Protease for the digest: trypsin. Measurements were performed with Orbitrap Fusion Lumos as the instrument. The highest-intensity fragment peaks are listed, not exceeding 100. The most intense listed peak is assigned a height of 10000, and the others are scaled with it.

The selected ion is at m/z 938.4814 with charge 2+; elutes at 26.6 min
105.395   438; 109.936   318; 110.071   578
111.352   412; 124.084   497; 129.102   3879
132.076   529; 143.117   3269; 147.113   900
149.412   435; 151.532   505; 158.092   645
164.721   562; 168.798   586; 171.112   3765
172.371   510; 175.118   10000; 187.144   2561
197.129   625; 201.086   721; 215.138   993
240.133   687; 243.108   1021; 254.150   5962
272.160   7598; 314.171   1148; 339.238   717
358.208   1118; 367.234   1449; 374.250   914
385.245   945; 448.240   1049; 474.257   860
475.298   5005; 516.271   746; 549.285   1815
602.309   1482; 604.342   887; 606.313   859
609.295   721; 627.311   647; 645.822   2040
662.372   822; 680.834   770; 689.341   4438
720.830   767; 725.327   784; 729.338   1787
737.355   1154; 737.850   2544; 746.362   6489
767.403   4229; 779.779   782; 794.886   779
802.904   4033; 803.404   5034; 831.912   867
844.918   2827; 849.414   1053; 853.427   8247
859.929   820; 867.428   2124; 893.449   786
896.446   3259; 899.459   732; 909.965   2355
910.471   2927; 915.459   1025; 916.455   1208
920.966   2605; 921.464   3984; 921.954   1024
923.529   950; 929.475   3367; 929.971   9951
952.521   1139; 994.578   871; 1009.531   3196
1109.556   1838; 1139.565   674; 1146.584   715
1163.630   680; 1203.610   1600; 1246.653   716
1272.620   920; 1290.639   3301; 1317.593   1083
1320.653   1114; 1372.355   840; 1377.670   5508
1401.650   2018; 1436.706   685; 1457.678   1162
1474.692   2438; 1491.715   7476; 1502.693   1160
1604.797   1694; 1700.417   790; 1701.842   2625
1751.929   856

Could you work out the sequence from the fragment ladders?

With m/z 938.4814 and charge 2+, the precursor has a neutral mass of 1874.948 Da.

y series, reading in from the C-terminus, initial value water plus a proton (19.018):
y1 175.118: +156.100 = R
y3 374.250: +199.132 = a gap that could be A + K
y4 475.298: +101.048 = T
y5 604.342: +129.044 = E
y6 767.403: +163.061 = Y
y7 896.446: +129.043 = E
y8 1009.531: +113.085 = L/I
y9 1203.610: +194.079 = H(+57.02)
y10 1290.639: +87.029 = S
y11 1377.670: +87.031 = S
y12 1491.715: +114.045 = N
y13 1604.797: +113.082 = L/I
From the last y ion to the whole peptide (MH+): 271.16 = a gap, left open

The b series goes from the N-terminus, and its starting value is a proton (1.007):
b2 171.112: +170.105 = a gap that could be A + V, or G + L/I
b3 272.160: +101.048 = T
b4 385.245: +113.085 = L/I
b 867.428: +482.183 = a gap, left open
b 1109.556: +242.128 = a gap that could be E + L/I, or K + N
b 1272.620: +163.064 = Y
b 1401.650: +129.030 = E
b 1701.842: +300.192 = a gap, left open
Spacing between the final b ion and MH+ minus water: 156.10 = R

From these steps alone: [gap 170.105]TLNSSH[Carbamidomethyl]LEYET[gap 199.132]R. I and L are not distinguished.

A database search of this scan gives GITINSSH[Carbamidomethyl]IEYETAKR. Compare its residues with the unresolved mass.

The gap of 170.105 is GI, calculated 170.106.
The gap of 199.132 is AK, calculated 199.132.
Its calculated mass is 1874.949 Da, and the precursor gives 1874.948.

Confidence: good, 90%
Assignments: [(110.071, "imm H"), (143.117, "a2"), (158.092, "y1-NH3"), (171.112, "b2"), (175.118, "y1"), (187.144, "IT-CO internal"), (197.129, "IT-H2O internal"), (215.138, "IT internal"), (254.150, "b3-H2O"), (272.160, "b3"), (367.234, "b4-H2O"), (374.250, "y3"), (385.245, "b4"), (475.298, "y4"), (602.309, "y9++"), (604.342, "y5"), (645.822, "y10++"), (689.341, "y11++"), (737.355, "y12-H2O++"), (737.850, "y12-NH3++"), (746.362, "y12++"), (767.403, "y6"), (802.904, "y13++"), (803.404, "y13++ iso1"), (844.918, "y14-NH3++"), (849.414, "b8-H2O"), (853.427, "y14++"), (867.428, "b8"), (896.446, "y7"), (909.965, "y15++"), (910.471, "y15++ iso1"), (929.475, "parent-H2O++"), (929.971, "parent-NH3++"), (1009.531, "y8"), (1109.556, "b10"), (1203.610, "y9"), (1272.620, "b11"), (1290.639, "y10"), (1377.670, "y11"), (1401.650, "b12"), (1474.692, "y12-NH3"), (1491.715, "y12"), (1604.797, "y13"), (1701.842, "b15")]